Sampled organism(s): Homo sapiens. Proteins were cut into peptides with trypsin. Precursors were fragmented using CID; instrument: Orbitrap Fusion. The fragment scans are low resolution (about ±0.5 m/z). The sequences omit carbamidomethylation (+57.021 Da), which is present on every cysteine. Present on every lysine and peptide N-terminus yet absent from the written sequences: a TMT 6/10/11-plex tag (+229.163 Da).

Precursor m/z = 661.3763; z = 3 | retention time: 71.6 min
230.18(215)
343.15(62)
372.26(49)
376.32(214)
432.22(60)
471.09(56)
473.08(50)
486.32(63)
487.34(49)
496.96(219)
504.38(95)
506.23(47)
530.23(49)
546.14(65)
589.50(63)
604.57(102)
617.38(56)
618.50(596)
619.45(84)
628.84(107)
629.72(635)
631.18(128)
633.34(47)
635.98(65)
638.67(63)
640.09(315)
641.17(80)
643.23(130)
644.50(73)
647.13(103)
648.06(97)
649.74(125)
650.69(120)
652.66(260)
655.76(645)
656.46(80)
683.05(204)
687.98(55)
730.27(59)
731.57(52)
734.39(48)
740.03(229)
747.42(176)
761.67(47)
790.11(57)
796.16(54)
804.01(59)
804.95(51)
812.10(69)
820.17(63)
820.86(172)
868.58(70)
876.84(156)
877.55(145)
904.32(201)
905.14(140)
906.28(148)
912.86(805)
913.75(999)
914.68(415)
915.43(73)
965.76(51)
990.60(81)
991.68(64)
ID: LYKENEENQK (prob. 99%)
Precursor error: -0.9 ppm | Backbone bonds with an ion: 6 of 9 | Protein match: E3 ubiquitin-protein ligase RNF34 (RNF34, Q969K3)
Fragment assignments:
230.18(215) [n/a]
343.15(62) [n/a]
372.26(49) [n/a]
376.32(214) [y1]
432.22(60) [n/a]
471.09(56) [n/a]
473.08(50) [n/a]
486.32(63) [n/a]
487.34(49) [n/a]
496.96(219) [b4++]
504.38(95) [y2]
506.23(47) [n/a]
530.23(49) [n/a]
546.14(65) [n/a]
589.50(63) [n/a]
604.57(102) [n/a]
617.38(56) [n/a]
618.50(596) [y3 or b6++]
619.45(84) [n/a]
628.84(107) [n/a]
629.72(635) [n/a]
631.18(128) [n/a]
633.34(47) [n/a]
635.98(65) [n/a]
638.67(63) [n/a]
640.09(315) [n/a]
641.17(80) [n/a]
643.23(130) [n/a]
644.50(73) [n/a]
647.13(103) [n/a]
648.06(97) [n/a]
649.74(125) [n/a]
650.69(120) [n/a]
652.66(260) [n/a]
655.76(645) [precursor-H2O+++]
656.46(80) [n/a]
683.05(204) [b7++]
687.98(55) [n/a]
730.27(59) [n/a]
731.57(52) [n/a]
734.39(48) [n/a]
740.03(229) [b8++]
747.42(176) [y4]
761.67(47) [n/a]
790.11(57) [n/a]
796.16(54) [n/a]
804.01(59) [b9++]
804.95(51) [n/a]
812.10(69) [n/a]
820.17(63) [n/a]
820.86(172) [y9++]
868.58(70) [n/a]
876.84(156) [n/a]
877.55(145) [n/a]
904.32(201) [n/a]
905.14(140) [n/a]
906.28(148) [n/a]
912.86(805) [n/a]
913.75(999) [n/a]
914.68(415) [n/a]
915.43(73) [n/a]
965.76(51) [n/a]
990.60(81) [y6]
991.68(64) [y6 isotope]